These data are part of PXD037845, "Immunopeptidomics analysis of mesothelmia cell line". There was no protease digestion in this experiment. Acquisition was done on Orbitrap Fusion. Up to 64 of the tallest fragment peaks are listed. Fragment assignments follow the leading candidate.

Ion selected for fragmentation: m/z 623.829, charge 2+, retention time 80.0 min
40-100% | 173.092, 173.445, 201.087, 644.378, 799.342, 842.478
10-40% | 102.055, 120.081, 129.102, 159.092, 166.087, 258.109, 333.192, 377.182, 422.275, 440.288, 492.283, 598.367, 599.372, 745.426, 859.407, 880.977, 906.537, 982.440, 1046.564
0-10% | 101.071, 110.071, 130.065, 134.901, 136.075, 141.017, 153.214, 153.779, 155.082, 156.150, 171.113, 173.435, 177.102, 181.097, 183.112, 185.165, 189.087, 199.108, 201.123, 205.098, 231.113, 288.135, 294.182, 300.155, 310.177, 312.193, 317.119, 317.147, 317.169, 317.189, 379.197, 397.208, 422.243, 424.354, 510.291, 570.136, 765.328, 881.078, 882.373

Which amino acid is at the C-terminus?
Tryptophan [W].

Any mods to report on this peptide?
The answer is no.

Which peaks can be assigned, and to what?
205.098 y1+, 333.192 y2+, 644.378 y5+, 745.426 y6+, 842.478 y7+, 1046.564 y9+, 201.087 b2+, 258.109 b3+, 173.092 a2+, 294.182 int(PTI-H2O), 300.155 int(TPT), 312.193 int(PTI), 397.208 int(PTPT), 440.288 int(PTIK), 510.291 int(PTPTI), 102.055 E immonium, 120.081 F immonium, 159.092 W immonium

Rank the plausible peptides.
AEGFPTPTIKW (very strong)

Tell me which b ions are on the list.
b2 and b3.

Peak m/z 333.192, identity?
mz=333.192; ion=y2+; description=the last 2 residues (KW), charge 1+